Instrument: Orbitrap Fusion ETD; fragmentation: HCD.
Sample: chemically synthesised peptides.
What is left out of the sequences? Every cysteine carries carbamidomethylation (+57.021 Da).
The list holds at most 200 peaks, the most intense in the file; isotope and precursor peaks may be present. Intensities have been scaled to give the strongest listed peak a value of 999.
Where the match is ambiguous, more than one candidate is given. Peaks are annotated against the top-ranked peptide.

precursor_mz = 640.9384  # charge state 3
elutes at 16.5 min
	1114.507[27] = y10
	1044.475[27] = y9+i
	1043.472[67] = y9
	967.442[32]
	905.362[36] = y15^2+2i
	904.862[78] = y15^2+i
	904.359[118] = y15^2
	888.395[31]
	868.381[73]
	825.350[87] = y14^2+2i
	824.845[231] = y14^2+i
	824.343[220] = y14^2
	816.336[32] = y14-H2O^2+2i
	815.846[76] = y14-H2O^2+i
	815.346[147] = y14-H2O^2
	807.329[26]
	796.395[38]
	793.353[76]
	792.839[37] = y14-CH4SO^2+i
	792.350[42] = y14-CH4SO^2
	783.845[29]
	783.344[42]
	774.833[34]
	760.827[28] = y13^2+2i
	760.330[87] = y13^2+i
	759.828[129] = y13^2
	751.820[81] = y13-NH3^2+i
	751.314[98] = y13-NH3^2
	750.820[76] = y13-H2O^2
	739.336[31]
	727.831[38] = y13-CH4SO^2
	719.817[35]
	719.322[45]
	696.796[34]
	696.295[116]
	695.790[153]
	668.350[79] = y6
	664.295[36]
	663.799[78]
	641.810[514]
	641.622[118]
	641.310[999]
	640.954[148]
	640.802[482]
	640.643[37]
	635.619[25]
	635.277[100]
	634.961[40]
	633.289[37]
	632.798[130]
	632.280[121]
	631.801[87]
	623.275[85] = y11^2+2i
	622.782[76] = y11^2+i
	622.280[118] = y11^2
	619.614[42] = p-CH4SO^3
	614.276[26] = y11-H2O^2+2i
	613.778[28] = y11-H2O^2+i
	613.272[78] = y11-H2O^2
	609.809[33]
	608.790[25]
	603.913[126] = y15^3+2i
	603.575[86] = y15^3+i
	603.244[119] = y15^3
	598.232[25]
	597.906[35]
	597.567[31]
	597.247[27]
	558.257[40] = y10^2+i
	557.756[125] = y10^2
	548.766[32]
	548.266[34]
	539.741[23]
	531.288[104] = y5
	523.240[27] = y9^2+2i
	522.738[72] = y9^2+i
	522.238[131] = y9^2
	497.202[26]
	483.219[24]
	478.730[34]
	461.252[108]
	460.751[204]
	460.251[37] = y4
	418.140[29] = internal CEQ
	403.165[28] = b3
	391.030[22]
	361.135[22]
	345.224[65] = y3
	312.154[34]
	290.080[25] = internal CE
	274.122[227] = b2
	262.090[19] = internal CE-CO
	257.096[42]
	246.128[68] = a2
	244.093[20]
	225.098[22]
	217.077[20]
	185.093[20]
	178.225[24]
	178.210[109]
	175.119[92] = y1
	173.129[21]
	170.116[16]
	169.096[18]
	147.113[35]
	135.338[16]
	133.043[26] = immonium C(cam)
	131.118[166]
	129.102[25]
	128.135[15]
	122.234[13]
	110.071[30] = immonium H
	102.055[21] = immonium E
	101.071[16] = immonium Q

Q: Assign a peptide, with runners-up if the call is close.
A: LCEQM(ox)EASCQHADVAR, firm